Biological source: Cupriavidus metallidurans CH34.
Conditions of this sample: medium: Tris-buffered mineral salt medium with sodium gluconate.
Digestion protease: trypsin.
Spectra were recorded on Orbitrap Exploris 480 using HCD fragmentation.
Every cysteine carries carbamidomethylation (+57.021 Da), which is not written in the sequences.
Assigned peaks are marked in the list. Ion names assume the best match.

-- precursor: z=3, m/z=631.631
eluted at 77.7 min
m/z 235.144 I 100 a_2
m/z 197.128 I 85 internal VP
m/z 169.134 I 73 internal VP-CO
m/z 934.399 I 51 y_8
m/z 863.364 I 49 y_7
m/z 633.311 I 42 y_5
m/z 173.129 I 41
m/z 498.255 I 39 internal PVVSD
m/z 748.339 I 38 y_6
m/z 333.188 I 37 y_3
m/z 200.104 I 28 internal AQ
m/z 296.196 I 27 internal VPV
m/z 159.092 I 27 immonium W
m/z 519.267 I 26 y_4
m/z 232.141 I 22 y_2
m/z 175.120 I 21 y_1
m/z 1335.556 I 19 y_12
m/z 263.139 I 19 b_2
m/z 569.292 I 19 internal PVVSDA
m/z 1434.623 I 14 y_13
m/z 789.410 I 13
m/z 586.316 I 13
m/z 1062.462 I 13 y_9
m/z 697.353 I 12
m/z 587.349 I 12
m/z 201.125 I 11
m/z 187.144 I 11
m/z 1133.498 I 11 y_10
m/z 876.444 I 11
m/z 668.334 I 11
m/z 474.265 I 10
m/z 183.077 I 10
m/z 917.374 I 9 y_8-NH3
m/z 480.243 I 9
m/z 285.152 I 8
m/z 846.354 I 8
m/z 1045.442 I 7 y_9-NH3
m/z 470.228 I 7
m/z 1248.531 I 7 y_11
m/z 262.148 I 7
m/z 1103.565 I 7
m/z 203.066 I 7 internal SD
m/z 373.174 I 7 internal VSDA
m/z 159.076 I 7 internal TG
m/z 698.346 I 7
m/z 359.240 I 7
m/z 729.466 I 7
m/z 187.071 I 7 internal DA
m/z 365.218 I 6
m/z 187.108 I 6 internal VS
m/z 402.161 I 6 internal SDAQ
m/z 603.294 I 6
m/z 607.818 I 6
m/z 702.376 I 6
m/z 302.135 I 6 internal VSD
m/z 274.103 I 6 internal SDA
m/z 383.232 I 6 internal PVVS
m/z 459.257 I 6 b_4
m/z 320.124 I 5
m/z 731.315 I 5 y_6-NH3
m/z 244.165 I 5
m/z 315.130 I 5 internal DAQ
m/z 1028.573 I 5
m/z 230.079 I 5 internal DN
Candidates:
1. YVPVVSDAQADDNWTGR	0.99
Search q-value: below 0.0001
Protein match: Ferredoxin:Oxidoreductase FAD/NAD(P)-binding:Oxidoreductase FAD-binding region (Rmet_2861, Q1LJE2)
Protein positions: 271-287
Order not fixed by the main ion series: Y1-V2, P3-V4